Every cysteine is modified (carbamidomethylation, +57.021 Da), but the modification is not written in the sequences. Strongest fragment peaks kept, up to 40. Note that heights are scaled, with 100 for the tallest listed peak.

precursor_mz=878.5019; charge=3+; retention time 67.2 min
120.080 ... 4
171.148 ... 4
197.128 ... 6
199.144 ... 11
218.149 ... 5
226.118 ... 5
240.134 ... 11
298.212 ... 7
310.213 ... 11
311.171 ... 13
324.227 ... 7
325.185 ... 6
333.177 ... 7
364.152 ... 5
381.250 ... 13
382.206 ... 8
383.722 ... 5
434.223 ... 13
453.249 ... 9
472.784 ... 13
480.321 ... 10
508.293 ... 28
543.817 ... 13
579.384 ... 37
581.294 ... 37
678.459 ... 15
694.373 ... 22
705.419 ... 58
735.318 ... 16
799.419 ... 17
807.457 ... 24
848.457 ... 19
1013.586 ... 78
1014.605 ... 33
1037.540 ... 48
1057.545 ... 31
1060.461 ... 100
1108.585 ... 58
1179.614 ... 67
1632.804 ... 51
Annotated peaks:
218.149 → y2
333.177 → y3
434.223 → y4
581.294 → y5
694.373 → y6
807.457 → y7
1037.540 → y9
1108.585 → y10
1179.614 → y11
199.144 → b2
298.212 → b3
678.459 → b7
171.148 → a2
226.118 → internal APG
240.134 → internal PAA
310.213 → internal PVL
311.171 → internal PAAA
325.185 → internal PGAV
364.152 → internal FTD
381.250 → internal PVLA
382.206 → internal PAAAA
120.080 → imm(F)
Best hit: VVVPVLAPGAVPAAAAAAATEILFTDAK (prob. 90%)
Molecular formula: C122H201N29O35 | Intensity explained: 42% | Bond coverage: 12 of 27 | Order not shown by the fragments: P4-A7, P8-A17, T20-E21, A27-K28

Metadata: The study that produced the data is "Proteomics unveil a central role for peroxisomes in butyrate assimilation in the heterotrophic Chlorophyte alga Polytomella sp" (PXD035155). Organism(s): Polytomella sp. SAG 198.80. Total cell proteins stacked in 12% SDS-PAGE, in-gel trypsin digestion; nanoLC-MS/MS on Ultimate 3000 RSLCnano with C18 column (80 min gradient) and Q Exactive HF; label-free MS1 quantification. The sample: strain: SAG 198.80; material: cells; medium: HBP medium with butyrate (1 gC/L); time: exponential growth phase. Proteolysis: trypsin. Instrument for these spectra: Q Exactive HF.